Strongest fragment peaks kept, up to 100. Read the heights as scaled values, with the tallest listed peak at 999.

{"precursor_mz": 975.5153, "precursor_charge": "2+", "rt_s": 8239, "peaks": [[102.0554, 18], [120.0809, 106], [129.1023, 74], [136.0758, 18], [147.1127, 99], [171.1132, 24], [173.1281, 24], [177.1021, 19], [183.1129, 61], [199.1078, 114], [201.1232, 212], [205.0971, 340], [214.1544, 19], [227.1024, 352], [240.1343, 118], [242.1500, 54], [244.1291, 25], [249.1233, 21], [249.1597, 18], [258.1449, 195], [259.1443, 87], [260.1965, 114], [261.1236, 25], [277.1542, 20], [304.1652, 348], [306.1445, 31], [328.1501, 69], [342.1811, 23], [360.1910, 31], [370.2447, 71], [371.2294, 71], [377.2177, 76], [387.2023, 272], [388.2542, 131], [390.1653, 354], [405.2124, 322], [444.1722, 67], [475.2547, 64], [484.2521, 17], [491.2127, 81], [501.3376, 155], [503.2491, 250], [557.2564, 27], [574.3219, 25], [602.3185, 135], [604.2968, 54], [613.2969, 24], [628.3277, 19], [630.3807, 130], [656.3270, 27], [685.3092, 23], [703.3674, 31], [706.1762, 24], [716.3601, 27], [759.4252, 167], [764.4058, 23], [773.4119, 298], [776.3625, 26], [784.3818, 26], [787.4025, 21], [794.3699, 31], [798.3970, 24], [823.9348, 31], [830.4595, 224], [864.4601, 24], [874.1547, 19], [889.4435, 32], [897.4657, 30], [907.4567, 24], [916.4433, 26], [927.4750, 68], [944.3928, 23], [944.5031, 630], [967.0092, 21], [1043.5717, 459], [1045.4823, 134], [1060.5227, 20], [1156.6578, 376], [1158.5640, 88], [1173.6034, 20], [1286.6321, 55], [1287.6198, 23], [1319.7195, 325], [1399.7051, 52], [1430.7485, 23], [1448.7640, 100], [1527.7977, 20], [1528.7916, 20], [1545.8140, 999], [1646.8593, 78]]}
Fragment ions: immonium E 102.0554 | immonium F 120.0809 | y1-H2O 129.1023 | immonium Y 136.0758 | y1 147.1127 | internal TP-CO 171.1132 | internal VT-CO 173.1281 | a2 177.1021 | internal VT-H2O 183.1129 | internal TP 199.1078 | internal VT 201.1232 | b2 205.0971 | internal IQ-CO 214.1544 | internal PE 227.1024 | internal GVT-H2O 240.1343 | internal IQ 242.1500 | internal YL-CO 249.1597 | internal GVT 258.1449 | y2 260.1965 | internal YL 277.1542 | b3 304.1652 | internal TPE 328.1501 | y3-H2O 370.2447 | y3-NH3 371.2294 | a4 377.2177 | b4-H2O 387.2023 | y3 388.2542 | internal PEY 390.1653 | b4 405.2124 | internal NAEE 444.1722 | b5-H2O 484.2521 | internal TPEY 491.2127 | y4 501.3376 | internal PEYL 503.2491 | internal PEYLV 602.3185 | b6-H2O 613.2969 | y5 630.3807 | internal PEYLVN 716.3601 | y6 759.4252 | y13-H2O²⁺ 764.4058 | y13²⁺ 773.4119 | b7-H2O 776.3625 | b7 794.3699 | y14²⁺ 823.9348 | y7 830.4595 | y15-H2O²⁺ 864.4601 | b8-H2O 889.4435 | b8 907.4567 | y8-NH3 927.4750 | y8 944.5031 | prec-NH3²⁺ 967.0092 | y9 1043.5717 | y10 1156.6578 | y11 1319.7195 | y12-H2O 1430.7485 | y12 1448.7640 | y13-H2O 1527.7977 | y13-NH3 1528.7916 | y13 1545.8140 | y14 1646.8593
Sequence: FGVTPEYLVNAEEIQIK, confident
Modifications: none
Elemental formula: C90H140N20O28
Theoretical neutral mass: 1949.0146 Da
Mass error: +0.7 ppm
Backbone bonds with an ion: 15 of 16
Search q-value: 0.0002

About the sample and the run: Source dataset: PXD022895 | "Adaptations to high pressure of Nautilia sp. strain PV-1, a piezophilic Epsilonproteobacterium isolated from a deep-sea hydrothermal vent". The sample is from Nautilia sp. PV-1. Conditions of this sample: strain: PV-1; material: cells; genome: NZ_CP026530. Proteolytic enzyme: trypsin. The peptides were measured on Q Exactive HF.